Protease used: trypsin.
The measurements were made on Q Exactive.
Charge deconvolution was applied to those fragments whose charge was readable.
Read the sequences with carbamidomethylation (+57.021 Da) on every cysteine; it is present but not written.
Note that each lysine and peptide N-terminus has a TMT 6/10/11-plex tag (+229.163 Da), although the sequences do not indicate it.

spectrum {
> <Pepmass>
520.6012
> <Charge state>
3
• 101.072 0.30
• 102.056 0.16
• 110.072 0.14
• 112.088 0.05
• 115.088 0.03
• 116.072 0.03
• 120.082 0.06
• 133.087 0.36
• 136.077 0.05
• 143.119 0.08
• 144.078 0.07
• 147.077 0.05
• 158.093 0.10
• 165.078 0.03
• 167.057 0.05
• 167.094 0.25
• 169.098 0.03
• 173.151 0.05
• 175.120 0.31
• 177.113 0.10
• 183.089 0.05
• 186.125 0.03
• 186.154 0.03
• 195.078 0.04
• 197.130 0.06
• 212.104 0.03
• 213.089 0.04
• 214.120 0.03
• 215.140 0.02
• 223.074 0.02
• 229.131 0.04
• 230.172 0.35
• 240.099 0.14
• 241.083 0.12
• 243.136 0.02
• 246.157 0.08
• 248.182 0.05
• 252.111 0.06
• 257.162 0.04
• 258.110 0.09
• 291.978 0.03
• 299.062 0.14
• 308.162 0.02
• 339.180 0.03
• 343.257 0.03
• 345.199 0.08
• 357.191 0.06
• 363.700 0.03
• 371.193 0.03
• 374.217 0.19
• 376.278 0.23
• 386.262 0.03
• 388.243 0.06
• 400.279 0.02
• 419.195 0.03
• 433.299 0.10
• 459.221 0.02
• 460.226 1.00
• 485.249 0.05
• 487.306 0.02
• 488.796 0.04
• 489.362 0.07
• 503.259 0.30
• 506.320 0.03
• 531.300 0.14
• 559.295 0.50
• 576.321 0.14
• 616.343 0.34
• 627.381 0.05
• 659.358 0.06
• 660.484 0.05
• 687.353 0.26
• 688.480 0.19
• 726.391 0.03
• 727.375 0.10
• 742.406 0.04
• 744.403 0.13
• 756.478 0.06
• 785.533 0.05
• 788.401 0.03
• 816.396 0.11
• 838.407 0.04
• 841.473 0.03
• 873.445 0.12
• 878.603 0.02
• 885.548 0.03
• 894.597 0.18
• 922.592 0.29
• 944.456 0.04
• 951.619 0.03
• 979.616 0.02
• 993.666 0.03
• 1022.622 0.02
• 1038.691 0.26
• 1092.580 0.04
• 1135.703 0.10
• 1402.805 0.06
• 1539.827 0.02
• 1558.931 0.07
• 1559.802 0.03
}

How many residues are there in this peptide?
It has 11 residues.

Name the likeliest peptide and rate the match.
DDVQEQLEQAR
Probability: 0.99

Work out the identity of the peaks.
b2 at 460.226, b3 at 559.295, cleaved tag at 230.172, y5 at 616.343, y1 at 175.120, y4 at 503.259, Q immonium at 101.072, b4 at 687.353, y3 at 374.217, E immonium at 102.056, int(QE-18) at 240.099, a3 at 531.300, y6 at 744.403, y7 at 873.445, b5 at 816.396, y6-17 at 727.375, y1-17 at 158.093, int(QE) at 258.110, b1 at 345.199, y2 at 246.157, a4 at 659.358, y3-17 at 357.191, y4-18 at 485.249, R-17 immonium at 112.088, y2-17 at 229.131, b6 at 944.456, int(EQL) at 371.193, a5 at 788.401, parent at 1559.802, y6-18^2 at 363.700, y6-18 at 726.391, int(LE-28) at 215.140, int(LE) at 243.136

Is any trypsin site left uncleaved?
Zero missed sites.

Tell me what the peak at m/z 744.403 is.
The identity of the m/z 744.403 peak is y6: the last 6 residues (QLEQAR), charge 1+.

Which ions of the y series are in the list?
y1, y2, y3, y4, y5, y6 and y7.

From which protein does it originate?
peptidylprolyl isomerase (H16_A1514, Q0KBH5), residues 81 to 91.